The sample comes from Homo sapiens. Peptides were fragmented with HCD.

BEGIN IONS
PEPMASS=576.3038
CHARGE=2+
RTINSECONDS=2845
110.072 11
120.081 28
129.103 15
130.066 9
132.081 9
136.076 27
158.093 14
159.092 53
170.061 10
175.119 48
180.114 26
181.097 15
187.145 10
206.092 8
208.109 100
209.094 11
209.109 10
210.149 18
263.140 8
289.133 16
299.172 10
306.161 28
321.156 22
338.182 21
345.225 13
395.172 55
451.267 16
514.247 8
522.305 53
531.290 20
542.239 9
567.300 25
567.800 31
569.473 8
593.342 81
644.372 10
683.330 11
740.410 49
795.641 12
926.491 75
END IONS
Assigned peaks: y1 +R (175.119), y2 +Y (338.182), y3 +I (451.267), y4 +A (522.305), y5 +A (593.342), y6 +F (740.410), y7 +W (926.491), y1-NH3 (158.093), y2-NH3 (321.156), b2-H2O (208.109), b2-NH3 (209.094), b3-NH3 (395.172), b4-NH3 (542.239), b6-H2O (683.330), precursor-H2O++ (567.300), Imm-F (120.081), Imm-Y (136.076), Imm-W (159.092), b2-H2O isotope (209.109), precursor-H2O++ isotope (567.800)
Best candidate: QPWFAAIYR, probability 99%
Chemical formula: C57H78N14O12 | Calculated mass: 1150.5924 Da | Protein match: Urokinase-type plasminogen activator (PLAU, P00749) | Species: Homo sapiens | Measured neutral mass: 1150.593 Da | Stretches of unproven order: Q1-P2